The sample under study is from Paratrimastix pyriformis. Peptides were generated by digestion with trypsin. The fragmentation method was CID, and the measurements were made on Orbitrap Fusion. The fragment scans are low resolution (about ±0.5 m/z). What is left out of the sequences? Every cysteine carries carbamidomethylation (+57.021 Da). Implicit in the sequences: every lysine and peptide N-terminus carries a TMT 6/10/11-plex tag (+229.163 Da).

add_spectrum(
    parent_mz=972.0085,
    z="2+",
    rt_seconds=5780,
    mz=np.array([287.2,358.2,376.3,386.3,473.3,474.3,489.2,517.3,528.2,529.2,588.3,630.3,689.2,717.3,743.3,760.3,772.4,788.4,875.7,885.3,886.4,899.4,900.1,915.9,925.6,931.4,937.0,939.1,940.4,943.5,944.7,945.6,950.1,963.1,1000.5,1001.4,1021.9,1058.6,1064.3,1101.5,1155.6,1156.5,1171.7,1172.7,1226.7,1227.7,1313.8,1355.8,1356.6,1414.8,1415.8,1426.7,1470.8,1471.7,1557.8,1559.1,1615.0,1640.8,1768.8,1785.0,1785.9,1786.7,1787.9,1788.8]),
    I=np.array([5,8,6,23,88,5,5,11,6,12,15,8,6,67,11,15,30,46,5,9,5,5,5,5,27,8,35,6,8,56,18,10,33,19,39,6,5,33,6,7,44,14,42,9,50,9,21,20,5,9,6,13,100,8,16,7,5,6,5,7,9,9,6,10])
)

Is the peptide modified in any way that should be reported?
None.

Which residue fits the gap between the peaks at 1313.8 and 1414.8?
Measured gap 101.0 versus residue mass 101.0: a match to threonine (T).

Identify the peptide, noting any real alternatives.
GVMAEAPDTVITPEGAR
Probability correct: 0.99

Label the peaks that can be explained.
529.2: y5, 630.3: y6, 743.3: y7, 943.5: y9, 1058.6: y10, 1155.6: y11, 1226.7: y12, 1355.8: y13, 1426.7: y14, 1557.8: y15, 287.2: b1, 386.3: b2, 517.3: b3, 588.3: b4, 717.3: b5, 788.4: b6, 885.3: b7, 1000.5: b8, 1101.5: b9, 1313.8: b11, 1414.8: b12, 1640.8: b14, 1768.8: b16, 925.6: y9-H2O, 358.2: a2, 489.2: a3, 689.2: a5, 760.3: a6, 963.1: precursor-H2O++, 886.4: b7 iso1, 944.7: y9 iso1, 1001.4: b8 iso1, 1156.5: y11 iso1, 1227.7: y12 iso1, 1356.6: y13 iso1, 1415.8: b12 iso1

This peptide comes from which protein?
LBP / BPI / CETP family (PAPYR_11343, A0ABQ8U412), residues 68 to 84.

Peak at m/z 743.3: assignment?
The peak at m/z 743.3 is y7: the last 7 residues (ITPEGAR), charge 1+.

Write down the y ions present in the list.
y5, y6, y7, y9, y10, y11, y12, y13, y14 and y15.